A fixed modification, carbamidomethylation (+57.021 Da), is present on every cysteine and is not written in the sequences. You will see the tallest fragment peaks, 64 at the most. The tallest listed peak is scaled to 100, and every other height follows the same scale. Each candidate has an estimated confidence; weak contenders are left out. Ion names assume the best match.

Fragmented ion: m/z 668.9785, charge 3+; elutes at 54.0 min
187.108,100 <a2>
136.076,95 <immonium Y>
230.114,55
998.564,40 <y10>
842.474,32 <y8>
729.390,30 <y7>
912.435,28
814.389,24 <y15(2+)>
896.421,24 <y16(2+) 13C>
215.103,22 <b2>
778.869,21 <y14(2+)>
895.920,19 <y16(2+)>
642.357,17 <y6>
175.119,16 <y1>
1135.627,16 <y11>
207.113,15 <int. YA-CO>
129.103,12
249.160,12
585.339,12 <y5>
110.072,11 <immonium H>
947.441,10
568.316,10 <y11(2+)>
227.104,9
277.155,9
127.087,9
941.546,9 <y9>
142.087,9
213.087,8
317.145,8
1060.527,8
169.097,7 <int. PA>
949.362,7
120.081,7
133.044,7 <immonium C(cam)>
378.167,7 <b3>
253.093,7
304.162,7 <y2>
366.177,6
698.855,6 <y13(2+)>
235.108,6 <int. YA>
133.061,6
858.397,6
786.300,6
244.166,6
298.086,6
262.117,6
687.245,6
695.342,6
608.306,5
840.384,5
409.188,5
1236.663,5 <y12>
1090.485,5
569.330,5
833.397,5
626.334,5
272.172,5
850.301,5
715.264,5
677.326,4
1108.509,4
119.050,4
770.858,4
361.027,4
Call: DVYACCTHGVLSGPAIER, 0.99
PTMs: only the fixed ones
Molecular formula: C84H133N25O28S2
Calculated monoisotopic mass: 2003.9193 Da
Mass error: -2.8 ppm
Bond coverage: 14 of 17
From protein: Ribose-phosphate pyrophosphokinase (prs, Q181B3)
Protein positions: 247-264
Species: Clostridioides difficile
Neutral mass: 2003.914 Da
Residues the ladder does not order: D1-V2, P14-I16

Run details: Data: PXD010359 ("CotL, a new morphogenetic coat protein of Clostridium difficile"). This one is from Clostridioides difficile 630. The sample: strain: 630; material: spores; extract: total spore proteins, urea 8 M. Digestion: trypsin. Acquisition details: instrument Q Exactive HF, fragmentation HCD.